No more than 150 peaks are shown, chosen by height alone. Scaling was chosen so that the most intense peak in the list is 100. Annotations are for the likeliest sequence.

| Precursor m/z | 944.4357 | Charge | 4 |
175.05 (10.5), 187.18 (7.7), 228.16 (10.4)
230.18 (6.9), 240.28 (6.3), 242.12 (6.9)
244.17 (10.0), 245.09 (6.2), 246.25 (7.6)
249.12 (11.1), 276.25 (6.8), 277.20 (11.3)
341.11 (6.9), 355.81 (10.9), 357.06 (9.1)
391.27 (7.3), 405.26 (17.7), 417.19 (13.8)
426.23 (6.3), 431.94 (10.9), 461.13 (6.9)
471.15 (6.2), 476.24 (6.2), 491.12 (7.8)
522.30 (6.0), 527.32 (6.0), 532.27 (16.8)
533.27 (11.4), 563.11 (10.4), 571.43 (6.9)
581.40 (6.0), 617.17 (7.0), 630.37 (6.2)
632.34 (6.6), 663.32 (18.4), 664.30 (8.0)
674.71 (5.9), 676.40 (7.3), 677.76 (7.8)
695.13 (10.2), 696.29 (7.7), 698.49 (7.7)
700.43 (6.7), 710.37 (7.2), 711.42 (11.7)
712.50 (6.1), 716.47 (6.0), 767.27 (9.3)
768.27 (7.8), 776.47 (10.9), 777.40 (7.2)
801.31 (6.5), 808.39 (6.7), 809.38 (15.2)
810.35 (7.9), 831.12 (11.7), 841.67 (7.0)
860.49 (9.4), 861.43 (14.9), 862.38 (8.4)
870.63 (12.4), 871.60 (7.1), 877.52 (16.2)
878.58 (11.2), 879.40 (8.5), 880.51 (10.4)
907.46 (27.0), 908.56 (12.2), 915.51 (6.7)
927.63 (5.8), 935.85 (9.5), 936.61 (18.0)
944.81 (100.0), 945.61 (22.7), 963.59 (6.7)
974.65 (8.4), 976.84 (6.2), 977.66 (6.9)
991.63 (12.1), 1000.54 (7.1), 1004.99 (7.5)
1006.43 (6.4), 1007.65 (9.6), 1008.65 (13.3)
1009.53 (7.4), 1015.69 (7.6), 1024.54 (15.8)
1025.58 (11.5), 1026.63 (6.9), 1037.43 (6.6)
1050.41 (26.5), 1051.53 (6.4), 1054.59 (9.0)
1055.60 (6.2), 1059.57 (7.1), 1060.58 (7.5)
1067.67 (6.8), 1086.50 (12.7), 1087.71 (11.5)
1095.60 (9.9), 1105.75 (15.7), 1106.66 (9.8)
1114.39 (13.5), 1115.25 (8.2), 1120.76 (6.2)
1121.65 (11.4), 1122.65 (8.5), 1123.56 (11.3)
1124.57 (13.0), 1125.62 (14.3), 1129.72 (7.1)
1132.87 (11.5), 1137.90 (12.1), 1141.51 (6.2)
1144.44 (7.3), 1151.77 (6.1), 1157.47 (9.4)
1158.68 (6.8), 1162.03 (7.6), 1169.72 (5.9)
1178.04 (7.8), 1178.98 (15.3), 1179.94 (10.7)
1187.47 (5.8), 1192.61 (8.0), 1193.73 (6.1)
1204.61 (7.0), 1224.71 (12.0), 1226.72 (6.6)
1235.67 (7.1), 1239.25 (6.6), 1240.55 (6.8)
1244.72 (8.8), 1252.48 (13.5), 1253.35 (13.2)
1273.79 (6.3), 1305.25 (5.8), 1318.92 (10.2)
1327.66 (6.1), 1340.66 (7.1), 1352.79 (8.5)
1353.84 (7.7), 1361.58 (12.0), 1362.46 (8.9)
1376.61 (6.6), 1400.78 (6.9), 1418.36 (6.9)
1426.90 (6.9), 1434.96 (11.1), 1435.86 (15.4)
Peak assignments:
175.05 y1
417.19 y3
532.27 y4
663.32 y5
776.47 y6
877.52 y7
1024.54 y8
1095.60 y9
1224.71 y10
1352.79 y11
1114.39 y18 2+
1252.48 y20 2+
1434.96 y23 2+
228.16 b2
527.32 b6
808.39 b8
907.46 b9
1141.51 b11
571.43 b11 2+
1340.66 b23 2+
1376.61 b24 2+
355.81 b8-H3PO4 2+
1037.43 b10-NH3
522.30 b11-H3PO4 2+
1129.72 b20-H2O 2+
1400.78 b25-H3PO4 2+
664.30 y5 iso1
878.58 y7 iso1
908.56 b9 iso1
1025.58 y8 iso1
1353.84 y11 iso1
Putative peptide: RAGGANS(+79.97)NVFSMFEQTQIQEFKEAFTIMDQNR (90%)
Modifications: phosphorylation on S7
Formula: C159H245N46O55PS2
Calculated mass: 3773.6967 Da
Mass error: +4.5 ppm
Share of listed intensity explained: 23%
Protein match: Myosin regulatory light chain 2, ventricular/cardiac muscle isoform (MYL2, P10916)
Position in protein: 9-40
Order not shown by the fragments: R1-A2, G3-N6, S7-N8, F10-S11, F13-E14, Q15-F21, Q30-N31

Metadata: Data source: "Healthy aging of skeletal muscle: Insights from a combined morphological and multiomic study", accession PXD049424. The biological material was derived from Homo sapiens. Recorded for this sample: material: skeletal muscle biopsy; clinical group: healthy (no neuromuscular disorder); extract: whole tissue protein lysate, tryptic digest. The proteins had been digested by trypsin. Tandem mass spectra were obtained on Orbitrap Fusion Lumos by means of HCD fragmentation. Fragments were measured at unit resolution, so match them within 0.5 m/z.